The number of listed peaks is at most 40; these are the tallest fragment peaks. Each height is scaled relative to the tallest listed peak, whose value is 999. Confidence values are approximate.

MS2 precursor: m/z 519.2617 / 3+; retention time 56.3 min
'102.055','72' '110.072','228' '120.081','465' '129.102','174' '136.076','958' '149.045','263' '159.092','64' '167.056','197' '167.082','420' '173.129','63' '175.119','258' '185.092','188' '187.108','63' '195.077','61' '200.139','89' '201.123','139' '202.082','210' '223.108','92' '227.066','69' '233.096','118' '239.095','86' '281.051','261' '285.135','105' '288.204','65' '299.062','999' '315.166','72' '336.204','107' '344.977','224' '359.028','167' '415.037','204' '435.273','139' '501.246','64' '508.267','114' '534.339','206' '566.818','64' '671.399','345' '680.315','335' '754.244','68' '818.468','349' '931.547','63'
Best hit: EMYSNIFHVFIR 99%
Mods: none | Chemical formula: C73H106N18O18S | Theoretical neutral mass: 1554.7653 Da | Mass error: -1.3 ppm | Share of listed intensity explained: 46% | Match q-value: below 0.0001 | Protein's organism: Homo sapiens
Fragment ions:
'102.055','72'(a1) '110.072','228'(immonium H) '120.081','465'(immonium F) '129.102','174'(none) '136.076','958'(immonium Y) '149.045','263'(none) '159.092','64'(none) '167.056','197'(none) '167.082','420'(none) '173.129','63'(none) '175.119','258'(y1) '185.092','188'(none) '187.108','63'(none) '195.077','61'(none) '200.139','89'(none) '201.123','139'(none) '202.082','210'(int SN) '223.108','92'(none) '227.066','69'(none) '233.096','118'(a2) '239.095','86'(none) '281.051','261'(none) '285.135','105'(int FH) '288.204','65'(y2) '299.062','999'(none) '315.166','72'(int SNI) '336.204','107'(y5++) '344.977','224'(none) '359.028','167'(none) '415.037','204'(none) '435.273','139'(y3) '501.246','64'(none) '508.267','114'(none) '534.339','206'(y4) '566.818','64'(y9++) '671.399','345'(y5) '680.315','335'(none) '754.244','68'(none) '818.468','349'(y6) '931.547','63'(y7)

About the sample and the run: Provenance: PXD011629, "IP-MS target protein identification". Sample details: material: SDS-PAGE gel band of immunoprecipitate; treatment: immunoprecipitation with monoclonal antibody; extract: antibody pull-down, in-gel digest. Proteins were proteolysed with trypsin. Tandem mass spectra were obtained by HCD.